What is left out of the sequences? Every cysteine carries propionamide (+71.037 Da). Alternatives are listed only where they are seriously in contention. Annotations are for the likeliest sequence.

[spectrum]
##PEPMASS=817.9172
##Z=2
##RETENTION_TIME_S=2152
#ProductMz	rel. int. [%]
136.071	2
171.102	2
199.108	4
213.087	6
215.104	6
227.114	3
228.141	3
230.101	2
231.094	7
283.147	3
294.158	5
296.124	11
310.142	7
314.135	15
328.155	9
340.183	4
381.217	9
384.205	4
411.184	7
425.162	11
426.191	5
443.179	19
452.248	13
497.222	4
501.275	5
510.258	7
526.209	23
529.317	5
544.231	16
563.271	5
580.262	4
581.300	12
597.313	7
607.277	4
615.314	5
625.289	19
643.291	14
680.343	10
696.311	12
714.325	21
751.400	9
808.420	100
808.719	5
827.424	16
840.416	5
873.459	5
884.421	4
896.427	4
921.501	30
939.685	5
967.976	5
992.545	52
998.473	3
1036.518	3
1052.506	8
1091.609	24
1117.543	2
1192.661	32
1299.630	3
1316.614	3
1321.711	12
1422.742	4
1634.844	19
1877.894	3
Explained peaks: 199.108 [int PT] | 213.087 [b_2] | 296.124 [b_3-18] | 314.135 [b_3] | 381.217 [y_3] | 425.162 [b_4-18] | 443.179 [b_4] | 452.248 [y_4] | 526.209 [b_5-18] | 544.231 [b_5] | 581.300 [y_5] | 625.289 [b_6-18] | 643.291 [b_6] | 696.311 [b_7-18] | 714.325 [b_7] | 751.400 [y_7] | 808.420 [y_8] | 827.424 [b_8] | 884.421 [b_9] | 921.501 [y_9] | 992.545 [y_10] | 1036.518 [b_11-18] | 1091.609 [y_11] | 1192.661 [y_12] | 1321.711 [y_13] | 1422.742 [y_14]
Sequence: DPTETVAIGAVEASFK (confidence 99%)
Mods: none; Precursor error: -0.0 ppm; Share of listed intensity explained: 71%; Backbone bonds with an ion: 11 of 15; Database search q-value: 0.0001

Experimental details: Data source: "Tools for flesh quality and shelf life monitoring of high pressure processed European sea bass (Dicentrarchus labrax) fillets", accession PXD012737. Species of origin: Dicentrarchus labrax. Myofibrillar (Tris/DTT/SDS) or sarcoplasmic (Tris) muscle extracts, acrylamide alkylation, short-GeLC in-gel trypsin digestion, C18 cleanup; nanoLC ChromXP C18 45 min gradient, TripleTOF 5600, IDA library of pooled mixture then SWATH per pool. Recorded for this sample: run type: pooled QC. Enzymatic digestion was performed using trypsin. Mass spectrometer used: TripleTOF 5600.